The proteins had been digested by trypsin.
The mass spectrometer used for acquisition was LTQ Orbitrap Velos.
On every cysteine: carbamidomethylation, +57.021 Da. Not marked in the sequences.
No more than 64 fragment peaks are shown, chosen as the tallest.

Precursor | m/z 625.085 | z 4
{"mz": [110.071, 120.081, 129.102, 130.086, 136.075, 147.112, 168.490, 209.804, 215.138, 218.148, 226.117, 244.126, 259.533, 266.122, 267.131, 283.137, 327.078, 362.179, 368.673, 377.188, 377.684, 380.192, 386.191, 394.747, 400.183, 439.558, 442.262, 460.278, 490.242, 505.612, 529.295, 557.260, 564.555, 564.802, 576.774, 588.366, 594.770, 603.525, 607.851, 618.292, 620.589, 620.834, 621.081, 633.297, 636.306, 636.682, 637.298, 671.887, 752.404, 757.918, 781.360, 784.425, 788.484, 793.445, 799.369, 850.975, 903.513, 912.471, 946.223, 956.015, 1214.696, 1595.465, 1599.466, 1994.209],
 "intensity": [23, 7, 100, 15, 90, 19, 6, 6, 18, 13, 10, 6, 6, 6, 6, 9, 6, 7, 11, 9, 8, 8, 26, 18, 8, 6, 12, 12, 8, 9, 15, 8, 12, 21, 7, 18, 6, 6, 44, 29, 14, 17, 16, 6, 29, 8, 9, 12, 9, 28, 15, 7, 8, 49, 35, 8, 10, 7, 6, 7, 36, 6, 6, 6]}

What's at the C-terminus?
It is lysine (K).

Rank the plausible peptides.
ELHQQYLAGDKPTLDSLKELAK
Estimated confidence: 99%

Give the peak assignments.
imm H 110.071
y1-H2O 129.102
y1-NH3 130.086
imm Y 136.075
y1 147.112
a2 215.138
y2 218.148
int(DK) 244.126
int(HQ) 266.122
b3-H2O 362.179
b3 380.192
y7++ 394.747
b6++ 400.183
y4-H2O 442.262
y4 460.278
b4-H2O 490.242
y14+++ 505.612
y15+++ 529.295
y20++++ 564.555
y20++++ iso1 564.802
y5 588.366
y11++ 607.851
b5-H2O 618.292
precursor-H2O++++ 620.589
precursor-NH3++++ 620.834
precursor-NH3++++ iso1 621.081
b5 636.306
y20+++ 752.404
y14++ 757.918
b6-H2O 781.360
y7 788.484
y15++ 793.445
b6 799.369
y8 903.513
y11 1214.696